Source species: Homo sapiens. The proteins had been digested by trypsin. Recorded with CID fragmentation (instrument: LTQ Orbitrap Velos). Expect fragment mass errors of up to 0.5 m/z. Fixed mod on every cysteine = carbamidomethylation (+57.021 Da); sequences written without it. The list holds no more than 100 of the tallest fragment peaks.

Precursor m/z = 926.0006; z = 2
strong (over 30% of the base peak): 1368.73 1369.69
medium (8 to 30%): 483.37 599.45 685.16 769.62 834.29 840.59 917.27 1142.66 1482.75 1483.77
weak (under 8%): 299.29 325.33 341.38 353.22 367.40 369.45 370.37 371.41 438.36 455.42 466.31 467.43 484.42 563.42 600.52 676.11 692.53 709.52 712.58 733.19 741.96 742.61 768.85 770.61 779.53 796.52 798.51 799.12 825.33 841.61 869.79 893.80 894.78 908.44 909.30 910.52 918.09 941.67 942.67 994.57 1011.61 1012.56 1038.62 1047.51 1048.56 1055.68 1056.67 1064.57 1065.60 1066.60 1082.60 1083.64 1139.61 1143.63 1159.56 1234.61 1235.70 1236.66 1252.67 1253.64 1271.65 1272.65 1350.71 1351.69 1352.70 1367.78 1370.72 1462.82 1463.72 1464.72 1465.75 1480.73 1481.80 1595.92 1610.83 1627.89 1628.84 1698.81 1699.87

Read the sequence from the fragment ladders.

A neutral mass of 1849.987 Da follows from the precursor at m/z 926.0006 with charge 2+.

y ladder from the C-terminus, baseline water + proton = 19.018:
y? 371.41: +352.39 = unidentified residues
y? 484.42: +113.01 = L/I
y? 599.45: +115.03 = D
y? 769.62: +170.17 = a gap that could be A + V, or G + L/I
y? 840.59: +70.97 = A
y? 941.67: +101.08 = T
y? 1055.68: +114.01 = N
y? 1142.66: +86.98 = S
y? 1271.65: +128.99 = E
y? 1368.73: +97.08 = P
y? 1482.75: +114.02 = N
Beyond the last y ion, up to the whole peptide (MH+): 368.24 = unidentified residues

Beginning at a proton (1.007), read the b ions from the N-terminus:
b? 369.45: +368.44 = unidentified residues
b? 483.37: +113.92 = N
b? 709.52: +226.15 = a gap that could be E + P, or L/I + L/I
b? 796.52: +87.00 = S
b? 910.52: +114.00 = N
b? 1011.61: +101.09 = T
b? 1082.60: +70.99 = A
b? 1252.67: +170.07 = a gap that could be A + V, or G + L/I
b? 1367.78: +115.11 = D
b? 1480.73: +112.95 = L/I
b? 1627.89: +147.16 = F
b? 1698.81: +70.92 = A
The whole peptide (MH+ - H2O) lies 134.17 above the last b ion, matching unidentified residues

Combined: (368.44 Da)NPESNTA(170.07 Da)DLFA(134.17 Da). These steps give only the mass of each gap. L is written for L/I.

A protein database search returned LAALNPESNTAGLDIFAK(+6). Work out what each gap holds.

Gap 368.44 -> LAAL (368.242)
Gap 170.07 -> GL (170.106)
Gap 134.17 -> K(+6) (134.115)
The whole peptide comes to 1849.988 Da, against 1849.987 measured.

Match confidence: 99%
Peak assignments: 1368.73 = y13; 1369.69 = y13 iso1; 1482.75 = y14; 1483.77 = y14 iso1; 917.27 = precursor-H2O++; 769.62 = y7; 685.16 = y13++; 834.29 = y16++; 483.37 = b5; 599.45 = y5; 1142.66 = y11; 840.59 = y8; 741.96 = y14++; 466.31 = b5-NH3; 941.67 = y9; 1055.68 = y10; 1351.69 = y13-NH3; 1252.67 = b13; 371.41 = y3; 1367.78 = b14; 484.42 = y4; 1480.73 = b15; 1082.60 = b11; 1481.80 = b15 iso1; 1271.65 = y12; 1143.63 = y11 iso1; 1235.70 = b13-NH3; 770.61 = y7 iso1; 1065.60 = b11-NH3; 841.61 = y8 iso1; 798.51 = y15++; 1056.67 = y10 iso1; 942.67 = y9 iso1; 1011.61 = b10; 994.57 = b10-NH3; 1698.81 = b17; 1627.89 = b16; 341.38 = a4; 600.52 = y5 iso1; 1628.84 = b16 iso1; 1699.87 = b17 iso1; 1465.75 = y14-NH3; 910.52 = b9; 692.53 = b7-NH3; 369.45 = b4; 1083.64 = b11 iso1; 1352.70 = y13-NH3 iso1; 1272.65 = y12 iso1; 1012.56 = b10 iso1; 709.52 = b7; 1236.66 = b13-NH3 iso1; 796.52 = b8; 1462.82 = b15-H2O; 779.53 = b8-NH3; 1066.60 = b11-NH3 iso1; 563.42 = b6-NH3